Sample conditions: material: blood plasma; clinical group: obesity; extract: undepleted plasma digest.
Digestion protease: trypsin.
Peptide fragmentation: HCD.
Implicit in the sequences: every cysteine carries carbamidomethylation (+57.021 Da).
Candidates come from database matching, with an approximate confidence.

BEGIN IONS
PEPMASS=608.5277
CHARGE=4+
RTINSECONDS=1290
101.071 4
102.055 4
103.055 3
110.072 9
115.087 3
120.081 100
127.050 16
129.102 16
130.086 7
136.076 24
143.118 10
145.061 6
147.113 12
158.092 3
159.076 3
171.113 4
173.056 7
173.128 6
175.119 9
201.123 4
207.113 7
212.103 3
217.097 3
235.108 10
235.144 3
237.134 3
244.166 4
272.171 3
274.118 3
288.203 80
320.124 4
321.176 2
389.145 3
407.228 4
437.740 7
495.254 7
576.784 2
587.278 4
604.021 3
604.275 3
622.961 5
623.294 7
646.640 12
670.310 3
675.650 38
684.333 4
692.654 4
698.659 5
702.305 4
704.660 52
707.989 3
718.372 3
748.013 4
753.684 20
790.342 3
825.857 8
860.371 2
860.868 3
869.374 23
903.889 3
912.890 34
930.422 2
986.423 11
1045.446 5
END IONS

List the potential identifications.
{"GDFSSANNRDNTYN(deam)RVSEDLR": "secure, 98%"}

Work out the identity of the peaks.
102.055 (immonium E); 120.081 (immonium F); 136.076 (immonium Y); 145.061 (a2); 158.092 (y1-NH3); 159.076 (int(SA)); 173.056 (b2); 175.119 (y1); 207.113 (int(FS-CO)); 217.097 (int(FS-H2O)); 235.108 (int(FS)); 288.203 (y2); 320.124 (b3); 389.145 (b4-H2O); 437.740 (y7++); 495.254 (y8++); 576.784 (y9++); 604.021 (precursor-H2O++++); 604.275 (precursor-NH3++++); 622.961 (y15+++); 623.294 (y15+++ isotope); 646.640 (y16+++); 675.650 (y17+++); 684.333 (y11++); 704.660 (y18+++); 718.372 (y6); 753.684 (y19+++)

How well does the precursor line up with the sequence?
Referenced to the computed m/z of 608.5272, the error is +0.9 ppm.

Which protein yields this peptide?
Fibrinogen alpha chain (FGA, P02671), residues 115 to 135.

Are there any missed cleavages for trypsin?
2, located after R9 and R15.

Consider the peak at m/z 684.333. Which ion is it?
What appears at m/z 684.333 is y11++, namely the last 11 residues (NTYNRVSEDLR), charge 2+.